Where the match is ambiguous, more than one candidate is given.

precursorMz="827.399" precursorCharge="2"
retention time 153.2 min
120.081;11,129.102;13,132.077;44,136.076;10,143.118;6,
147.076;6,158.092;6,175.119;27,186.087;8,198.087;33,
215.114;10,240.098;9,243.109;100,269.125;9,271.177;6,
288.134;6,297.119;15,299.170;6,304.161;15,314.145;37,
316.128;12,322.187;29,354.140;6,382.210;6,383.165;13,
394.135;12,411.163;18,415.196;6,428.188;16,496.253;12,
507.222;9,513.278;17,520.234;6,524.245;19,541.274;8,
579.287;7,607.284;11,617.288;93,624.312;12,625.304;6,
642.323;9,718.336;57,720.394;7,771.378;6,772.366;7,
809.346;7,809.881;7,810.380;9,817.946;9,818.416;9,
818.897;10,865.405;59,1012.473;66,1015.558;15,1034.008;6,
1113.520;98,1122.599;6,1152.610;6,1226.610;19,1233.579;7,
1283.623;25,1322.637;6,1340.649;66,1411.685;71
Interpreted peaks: y1 +R (175.119), y2 +E (304.161), y4 +SE (520.234), y5 +P (617.288), y6 +T (718.336), y7 +F (865.405), y8 +F (1012.473), y9 +T (1113.520), y10 +L (1226.610), y11 +G (1283.623), y12 +G (1340.649), y13 +A (1411.685), b2 +(+57.02)-GQ (243.109), b3 +A (314.145), b5 +GG (428.188), b6 +L (541.274), b7 +T (642.323), y1-NH3 (158.092), y3-H2O (415.196), y12-H2O (1322.637), b3-NH3 (297.119), b4-NH3 (354.140), b5-NH3 (411.163), b6-NH3 (524.245), b7-H2O (624.312), b8-H2O (771.378), b8-NH3 (772.366), a2 (215.114), a6 (513.278), internal-AGG (186.087), internal-AGGL (299.170), imm(F) (120.081)
Assignment: (+57.02)-GQAGGLTFFTPSEER - low, 50%
Precursor neutral mass: 1652.783 Da

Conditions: Proteins were cut into peptides with trypsin. Note that the data were acquired on Q Exactive with HCD fragmentation.